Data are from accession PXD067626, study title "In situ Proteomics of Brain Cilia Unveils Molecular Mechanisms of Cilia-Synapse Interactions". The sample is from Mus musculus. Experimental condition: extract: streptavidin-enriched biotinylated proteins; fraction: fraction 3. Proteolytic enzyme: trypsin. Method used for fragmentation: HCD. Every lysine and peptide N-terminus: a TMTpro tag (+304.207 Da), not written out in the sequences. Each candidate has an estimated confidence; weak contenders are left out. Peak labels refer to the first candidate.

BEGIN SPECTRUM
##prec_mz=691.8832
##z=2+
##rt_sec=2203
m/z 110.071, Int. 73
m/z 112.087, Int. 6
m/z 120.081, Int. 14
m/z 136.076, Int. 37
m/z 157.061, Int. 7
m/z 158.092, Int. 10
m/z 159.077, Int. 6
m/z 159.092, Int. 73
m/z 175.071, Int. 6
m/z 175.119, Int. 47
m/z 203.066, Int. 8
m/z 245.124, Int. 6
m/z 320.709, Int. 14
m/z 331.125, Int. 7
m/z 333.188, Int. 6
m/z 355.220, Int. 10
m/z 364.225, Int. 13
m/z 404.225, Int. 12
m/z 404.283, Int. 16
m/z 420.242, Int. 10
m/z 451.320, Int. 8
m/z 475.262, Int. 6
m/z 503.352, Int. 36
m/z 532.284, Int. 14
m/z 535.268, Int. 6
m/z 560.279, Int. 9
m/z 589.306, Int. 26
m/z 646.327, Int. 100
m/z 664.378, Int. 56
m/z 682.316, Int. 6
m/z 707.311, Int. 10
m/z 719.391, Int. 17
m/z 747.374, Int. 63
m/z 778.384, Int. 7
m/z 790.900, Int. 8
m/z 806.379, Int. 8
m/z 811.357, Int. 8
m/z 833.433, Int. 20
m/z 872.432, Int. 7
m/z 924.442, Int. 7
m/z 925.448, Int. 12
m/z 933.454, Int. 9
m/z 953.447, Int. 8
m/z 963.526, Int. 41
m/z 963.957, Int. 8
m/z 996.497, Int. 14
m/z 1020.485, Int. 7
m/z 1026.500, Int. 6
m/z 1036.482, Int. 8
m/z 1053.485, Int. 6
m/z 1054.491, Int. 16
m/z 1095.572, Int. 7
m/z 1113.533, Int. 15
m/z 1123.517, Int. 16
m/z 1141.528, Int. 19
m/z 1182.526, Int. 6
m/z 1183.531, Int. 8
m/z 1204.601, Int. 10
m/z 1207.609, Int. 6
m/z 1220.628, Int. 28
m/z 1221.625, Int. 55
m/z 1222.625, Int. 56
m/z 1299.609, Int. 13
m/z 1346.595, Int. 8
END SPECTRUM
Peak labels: 112.09 = immonium R-NH3, 136.08 = immonium Y, 158.09 = y1-NH3+, 175.12 = y1+, 420.24 = b1+, 664.38 = y5+, 719.39 = b4+, 833.43 = b5+, 963.53 = y8+, 996.50 = b6+, 1095.57 = b7+
Peptide matches:
1. DALDNYVIR | 99%
Chemical formula: C55[13C]7H100N14[15N]2O19 | Theoretical neutral mass: 1381.7526 Da | Intensity explained: 22% | Protein: Propionyl-CoA carboxylase alpha chain, mitochondrial (Pcca, Q91ZA3) | Protein's organism: Mus musculus | Peptide ends: one end was not made by the enzyme | Order taken from the database: A2-D4